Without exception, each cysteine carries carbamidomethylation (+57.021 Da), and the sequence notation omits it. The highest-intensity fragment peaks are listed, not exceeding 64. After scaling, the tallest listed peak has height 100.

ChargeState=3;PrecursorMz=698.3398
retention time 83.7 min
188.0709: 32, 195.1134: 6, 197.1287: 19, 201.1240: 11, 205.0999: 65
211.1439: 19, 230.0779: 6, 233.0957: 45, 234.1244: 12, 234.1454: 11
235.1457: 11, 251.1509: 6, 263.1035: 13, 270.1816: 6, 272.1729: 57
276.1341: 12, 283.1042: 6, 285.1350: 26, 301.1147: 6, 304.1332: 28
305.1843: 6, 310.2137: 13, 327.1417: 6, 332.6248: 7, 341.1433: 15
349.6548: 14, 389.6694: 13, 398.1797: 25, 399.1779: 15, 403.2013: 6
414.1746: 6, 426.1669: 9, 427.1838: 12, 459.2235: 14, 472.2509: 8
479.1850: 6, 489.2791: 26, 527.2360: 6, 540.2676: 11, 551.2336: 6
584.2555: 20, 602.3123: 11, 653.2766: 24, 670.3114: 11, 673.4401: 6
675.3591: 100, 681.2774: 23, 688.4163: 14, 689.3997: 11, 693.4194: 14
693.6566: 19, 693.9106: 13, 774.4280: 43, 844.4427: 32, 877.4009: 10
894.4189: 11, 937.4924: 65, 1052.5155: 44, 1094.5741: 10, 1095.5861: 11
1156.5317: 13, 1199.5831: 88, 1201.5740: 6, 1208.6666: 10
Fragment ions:
internal PV	197.1287
internal TV	201.1240
internal FD	263.1035
b2	285.1350
b6-NH3²⁺	341.1433
b6²⁺	349.6548
b7-NH3²⁺	389.6694
b7²⁺	398.1797
b3	399.1779
internal NQGN	414.1746
internal FDY	426.1669
internal PVFD	459.2235
y4-NH3	472.2509
y4	489.2791
b4	527.2360
b5	584.2555
y5	675.3591
b6-NH3	681.2774
y6	774.4280
b8-NH3	877.4009
b8	894.4189
y7	937.4924
y8	1052.5155
b10	1156.5317
y9	1199.5831
First choice: FHNQGNPVFDYVWNTVR (prob. 99%)
Modifications: none
Chemical formula: C97H133N27O26
Theoretical neutral mass: 2091.9915 Da
Intensity explained: 52%
Backbone bonds with an ion: 12 of 16
Residues the ladder does not order: F1-H2, N14-R17

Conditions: Experimental condition: organism: Escherichia coli prey with Bdellovibrio bacteriovorus predator; strain: B. bacteriovorus HD100 Δbd0875 on E. coli S17-1; material: empty bdelloplasts enriched by Percoll gradient; genotype: predator deletion of bd0875 (MIDAS adhesin). Digest: trypsin. Fragment spectra were generated by HCD and measured on Q Exactive.